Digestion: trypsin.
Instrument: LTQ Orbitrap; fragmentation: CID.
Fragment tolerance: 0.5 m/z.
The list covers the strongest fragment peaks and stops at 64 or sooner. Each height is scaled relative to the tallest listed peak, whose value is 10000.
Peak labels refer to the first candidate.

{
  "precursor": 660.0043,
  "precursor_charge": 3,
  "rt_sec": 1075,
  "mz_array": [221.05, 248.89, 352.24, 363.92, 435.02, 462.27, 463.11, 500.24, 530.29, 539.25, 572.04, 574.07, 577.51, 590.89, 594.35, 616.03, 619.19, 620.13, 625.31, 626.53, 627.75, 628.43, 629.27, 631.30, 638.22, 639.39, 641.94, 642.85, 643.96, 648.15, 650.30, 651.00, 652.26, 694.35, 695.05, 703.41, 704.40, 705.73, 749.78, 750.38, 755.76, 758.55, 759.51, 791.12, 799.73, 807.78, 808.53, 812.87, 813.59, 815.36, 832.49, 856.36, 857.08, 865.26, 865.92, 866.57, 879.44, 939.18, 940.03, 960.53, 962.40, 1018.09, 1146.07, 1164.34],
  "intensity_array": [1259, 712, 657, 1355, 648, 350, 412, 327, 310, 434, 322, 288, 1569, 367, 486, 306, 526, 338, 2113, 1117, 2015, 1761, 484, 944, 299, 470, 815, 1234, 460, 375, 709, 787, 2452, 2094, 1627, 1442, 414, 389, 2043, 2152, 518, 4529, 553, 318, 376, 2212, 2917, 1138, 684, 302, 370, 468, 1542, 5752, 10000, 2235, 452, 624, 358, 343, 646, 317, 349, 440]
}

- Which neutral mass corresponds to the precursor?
  With 1.00728 as the proton mass, (m/z − 1.00728) × 3 = 1976.991 Da.

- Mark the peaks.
  221.05 a2+
363.92 b3+
574.07 y10++
577.51 y15+++
652.26 b11++
695.05 y12++
750.38 y13-H2O++
807.78 y14++
815.36 b7-NH3+
832.49 b7+
865.92 y15++
939.18 y16++

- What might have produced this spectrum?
  TFDPENQRSIDKVDSVK
Conf.: firm

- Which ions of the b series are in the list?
  b3, b7 and b11.

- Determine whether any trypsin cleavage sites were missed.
  2 altogether: after R8 and K12.